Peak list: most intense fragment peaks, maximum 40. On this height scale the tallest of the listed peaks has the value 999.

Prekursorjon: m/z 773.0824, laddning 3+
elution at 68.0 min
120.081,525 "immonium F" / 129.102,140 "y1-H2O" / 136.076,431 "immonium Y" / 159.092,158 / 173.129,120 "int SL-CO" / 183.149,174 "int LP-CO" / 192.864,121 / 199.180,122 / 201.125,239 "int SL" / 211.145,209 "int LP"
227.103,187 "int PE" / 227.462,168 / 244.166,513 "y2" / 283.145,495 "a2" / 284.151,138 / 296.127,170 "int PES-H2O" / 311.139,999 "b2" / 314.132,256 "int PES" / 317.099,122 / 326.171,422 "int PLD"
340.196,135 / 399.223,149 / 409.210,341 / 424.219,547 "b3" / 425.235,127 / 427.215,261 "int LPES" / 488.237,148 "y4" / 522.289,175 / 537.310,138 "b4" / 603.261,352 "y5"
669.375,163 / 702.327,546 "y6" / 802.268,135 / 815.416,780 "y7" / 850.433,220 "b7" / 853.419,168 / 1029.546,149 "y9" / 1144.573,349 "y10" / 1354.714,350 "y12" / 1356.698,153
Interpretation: YFILPESLPLDTLLVDDEPK 99%
Chemical formula: C109H169N21O34
Calculated mass: 2316.2141 Da
Bonds covered: 12 of 19
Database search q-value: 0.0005
Residues whose order the peaks leave open: Y1-F2, P5-S7, P9-L10, T12-L13, D17-E18, P19-K20

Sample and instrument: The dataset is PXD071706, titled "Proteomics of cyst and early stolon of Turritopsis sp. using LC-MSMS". Conditions of this sample: organism: Turritopsis sp; material: cyst; treatment: mechanical injury. The peptides come from proteins digested with trypsin. How were the spectra acquired? On LTQ Orbitrap, using HCD.